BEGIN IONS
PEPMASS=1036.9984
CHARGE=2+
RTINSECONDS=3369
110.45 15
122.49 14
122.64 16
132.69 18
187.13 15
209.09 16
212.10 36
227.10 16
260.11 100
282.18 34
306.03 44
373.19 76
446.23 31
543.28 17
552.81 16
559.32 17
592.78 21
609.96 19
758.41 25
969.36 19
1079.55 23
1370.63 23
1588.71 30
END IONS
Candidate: VC(+57.02)LLGC(+57.02)GFSTGYGAAINNAK
Estimated probability: 90%
Modifications: carbamidomethylation on C2 and carbamidomethylation on C6
Chemical formula: C89H141N25O28S2
Precursor mass error: +0.2 ppm
Share of listed intensity explained: 42%
Backbone bonds with an ion: 6 of 19
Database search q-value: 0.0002
Protein match: All-trans-retinol dehydrogenase [NAD(+)] ADH4 (ADH4, P08319)
Neutral mass: 2071.982 Da
Order not shown by the fragments: V1-C2, L4-S9, T10-Y12, G13-A15, N17-K20
Interpreted peaks:
m/z 260.11: b2
m/z 373.19: b3
m/z 446.23: y4
m/z 559.32: y5
m/z 758.41: y8
m/z 1079.55: y11

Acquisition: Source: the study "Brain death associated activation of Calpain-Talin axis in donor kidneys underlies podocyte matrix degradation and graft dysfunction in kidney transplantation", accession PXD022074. The analysed material came from Homo sapiens. Recorded for this sample: run type: fraction series; material: kidney cortex biopsy, pooled; fraction: gel slice 15. The protease used was trypsin. Measurements were performed with Q Exactive HF as the instrument.